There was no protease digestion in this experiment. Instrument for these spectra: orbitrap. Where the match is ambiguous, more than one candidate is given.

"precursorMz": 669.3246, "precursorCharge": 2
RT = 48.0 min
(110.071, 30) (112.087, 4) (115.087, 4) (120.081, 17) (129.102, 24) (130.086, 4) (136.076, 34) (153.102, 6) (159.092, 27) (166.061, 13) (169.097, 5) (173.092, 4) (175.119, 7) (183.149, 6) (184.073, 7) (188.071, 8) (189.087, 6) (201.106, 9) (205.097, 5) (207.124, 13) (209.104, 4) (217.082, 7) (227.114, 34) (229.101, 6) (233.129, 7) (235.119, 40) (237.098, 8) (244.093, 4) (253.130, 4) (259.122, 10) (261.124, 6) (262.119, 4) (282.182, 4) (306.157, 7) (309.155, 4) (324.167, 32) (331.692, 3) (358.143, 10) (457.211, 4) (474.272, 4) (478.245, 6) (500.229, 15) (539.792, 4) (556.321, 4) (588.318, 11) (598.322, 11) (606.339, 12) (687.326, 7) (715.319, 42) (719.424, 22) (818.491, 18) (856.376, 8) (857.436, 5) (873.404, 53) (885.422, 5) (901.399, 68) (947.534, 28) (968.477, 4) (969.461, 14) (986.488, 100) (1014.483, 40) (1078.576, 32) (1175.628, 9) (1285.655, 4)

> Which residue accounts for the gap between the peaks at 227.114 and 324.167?
Between the peaks lies a gap of 97.053, matching proline (P), for which the residue mass is 97.053.

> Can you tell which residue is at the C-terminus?
Residue: alanine (A).

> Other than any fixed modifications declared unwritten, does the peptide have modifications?
No modification to report.

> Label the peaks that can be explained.
| m/z | ion |
|---|---|
| 227.114 | y2 +HA |
| 324.167 | y3 +P |
| 500.229 | b4 |
| 715.319 | b6 +SQ |
| 901.399 | b7 +W |
| 1014.483 | b8 +I |
| 209.104 | y2-H2O |
| 306.157 | y3-H2O |
| 687.326 | a6 |
| 873.404 | a7 |
| 986.488 | a8 |
| 110.071 | H immonium |
| 112.087 | R-NH3 immonium |
| 159.092 | W immonium |

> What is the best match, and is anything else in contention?
RPMDSQWIPHA (prob. 0.99)
Likely interfering peptide: YPMEVLKTRMA, charge 2, m/z 669.85; its peaks: b2 261.124, y4 478.245, y5 606.339, y6 719.424, y7 818.491, y8 947.534, y9 1078.576, y10 1175.628